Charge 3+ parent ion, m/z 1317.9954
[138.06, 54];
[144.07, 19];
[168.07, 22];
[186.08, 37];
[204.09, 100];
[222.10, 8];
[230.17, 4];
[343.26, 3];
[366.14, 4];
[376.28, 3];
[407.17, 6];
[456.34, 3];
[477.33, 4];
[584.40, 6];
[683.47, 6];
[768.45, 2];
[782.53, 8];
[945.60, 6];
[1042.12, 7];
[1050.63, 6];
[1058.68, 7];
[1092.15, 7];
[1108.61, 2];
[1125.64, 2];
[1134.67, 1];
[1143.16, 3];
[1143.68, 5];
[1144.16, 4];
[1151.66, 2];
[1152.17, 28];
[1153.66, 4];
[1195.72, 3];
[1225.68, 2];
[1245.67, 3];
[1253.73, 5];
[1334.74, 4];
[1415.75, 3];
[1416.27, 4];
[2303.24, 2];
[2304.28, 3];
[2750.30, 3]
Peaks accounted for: 376.28 is y1 +K(tmt) | 477.33 is y2 +T | 343.26 is b1 +(tmt)-L | 456.34 is b2 +L | 584.40 is b3 +Q | 683.47 is b4 +V | 782.53 is b5 +V | 945.60 is b6 +Y | 1058.68 is b7 +L | 1195.72 is b8 +H | 138.06 is HexNAc fragment | 144.07 is HexNAc fragment | 168.07 is HexNAc-2H2O | 186.08 is HexNAc-H2O | 204.09 is HexNAc | 366.14 is HexHexNAc | 768.45 is Y1+++ | 1050.63 is Y0++ | 1152.17 is Y1++ | 1253.73 is Y2++ | 1334.74 is Y3++ | 1415.75 is Y4++ | 230.17 is tag ion
Call: (tmt)-LLQVVYLHSNNITK(tmt) carrying about 1851 Da of N-glycan of unsettled composition, taking the precursor as the M+1 isotope peak
Confidence: 90%
Neutral mass: 3950.964 Da

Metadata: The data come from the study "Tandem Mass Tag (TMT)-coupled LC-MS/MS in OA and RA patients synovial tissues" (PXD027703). Sample origin: Homo sapiens. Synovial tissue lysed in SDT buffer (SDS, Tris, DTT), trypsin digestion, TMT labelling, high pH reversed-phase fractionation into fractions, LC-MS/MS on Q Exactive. Experimental condition: run type: fraction series; material: synovial tissue; mixed groups: rheumatoid arthritis pools and osteoarthritis pools; extract: high pH reversed-phase peptide fraction. Protein cleavage by trypsin. Run on Q Exactive, fragmented with HCD.